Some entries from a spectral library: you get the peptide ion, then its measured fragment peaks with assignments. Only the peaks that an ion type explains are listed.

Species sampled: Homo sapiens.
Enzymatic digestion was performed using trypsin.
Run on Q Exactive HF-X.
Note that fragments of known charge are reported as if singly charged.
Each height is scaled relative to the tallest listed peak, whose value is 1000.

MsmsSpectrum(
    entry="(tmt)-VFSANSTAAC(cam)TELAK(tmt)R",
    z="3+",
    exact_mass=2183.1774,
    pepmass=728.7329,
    msms=[
    (112.087, 42, "immonium R-NH3"),
    (120.081, 99, "immonium F"),
    (133.043, 74, "immonium C(cam)"),
    (175.119, 271, "y1"),
    (230.171, 1000, "cleaved tag"),
    (301.244, 303, "a1"),
    (329.239, 354, "b1"),
    (448.314, 37, "a2"),
    (476.308, 143, "b2"),
    (515.352, 44, "y2-NH3"),
    (563.341, 147, "b3"),
    (586.389, 69, "y3-NH3"),
    (603.416, 36, "y3"),
    (616.367, 54, "b4-H2O"),
    (634.378, 161, "b4"),
    (699.472, 40, "y4-NH3"),
    (716.499, 198, "y4"),
    (748.421, 170, "b5"),
    (817.443, 121, "b6-H2O"),
    (835.453, 95, "b6"),
    (845.543, 44, "y5"),
    (918.491, 84, "b7-H2O"),
    (929.565, 42, "y6-NH3"),
    (936.502, 61, "b7"),
    (946.591, 99, "y6"),
    (1007.537, 161, "b8"),
    (1078.576, 80, "b9"),
    (1089.596, 35, "y7-NH3"),
    (1106.621, 153, "y7"),
    (1160.636, 35, "y8-NH3"),
    (1177.659, 160, "y8"),
    (1248.696, 151, "y9"),
    (1349.745, 99, "y10"),
    (1436.776, 117, "y11"),
    (1550.820, 118, "y12"),
    (1621.861, 88, "y13"),
    (1708.890, 151, "y14"),
    (1838.941, 47, "y15-NH3")
]
)
Assignment confidence: 99%

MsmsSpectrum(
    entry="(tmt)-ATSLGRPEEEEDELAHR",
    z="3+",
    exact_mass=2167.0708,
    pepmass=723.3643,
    msms=[
    (102.055, 68, "immonium E"),
    (110.072, 599, "immonium H"),
    (112.087, 139, "immonium R-NH3"),
    (158.093, 107, "y1-NH3"),
    (175.119, 1000, "y1"),
    (230.171, 453, "cleaved tag"),
    (273.213, 82, "a1"),
    (295.152, 127, "y2-NH3"),
    (301.208, 112, "b1"),
    (312.179, 84, "y2"),
    (402.256, 64, "b2"),
    (489.288, 138, "b3"),
    (496.300, 142, "y4"),
    (602.373, 122, "b4"),
    (625.343, 312, "y5"),
    (659.394, 83, "b5"),
    (740.370, 104, "y6"),
    (787.500, 65, "a6"),
    (798.469, 186, "b6-NH3"),
    (815.496, 291, "b6"),
    (869.413, 74, "y7"),
    (998.462, 136, "y8"),
    (1041.591, 95, "b8"),
    (1127.500, 108, "y9"),
    (1353.595, 326, "y11"),
    (1428.726, 77, "b11"),
    (1543.748, 526, "b12"),
    (1644.796, 99, "a13"),
    (1672.792, 559, "b13"),
    (1757.880, 81, "a14"),
    (1785.877, 250, "b14")
]
)
Assignment confidence: 99%

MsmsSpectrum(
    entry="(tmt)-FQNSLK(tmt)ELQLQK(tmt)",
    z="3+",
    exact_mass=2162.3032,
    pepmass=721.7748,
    msms=[
    (101.071, 30, "immonium Q"),
    (120.081, 83, "immonium F"),
    (230.171, 1000, "cleaved tag"),
    (349.245, 71, "a1"),
    (376.277, 216, "y1"),
    (377.240, 116, "b1"),
    (504.335, 119, "y2"),
    (505.299, 65, "b2"),
    (617.420, 129, "y3"),
    (619.342, 44, "b3"),
    (706.373, 59, "b4"),
    (728.450, 32, "y4-NH3"),
    (745.479, 78, "y4"),
    (819.459, 42, "b5"),
    (858.564, 68, "y5"),
    (1148.724, 38, "a6"),
    (1176.718, 88, "b6"),
    (1277.765, 74, "a7"),
    (1305.760, 190, "b7"),
    (1344.865, 46, "y7"),
    (1390.850, 43, "a8"),
    (1418.846, 100, "b8"),
    (1518.909, 68, "a9"),
    (1546.904, 191, "b9"),
    (1659.027, 35, "y10"),
    (1787.084, 36, "y11")
]
)
Assignment confidence: 99%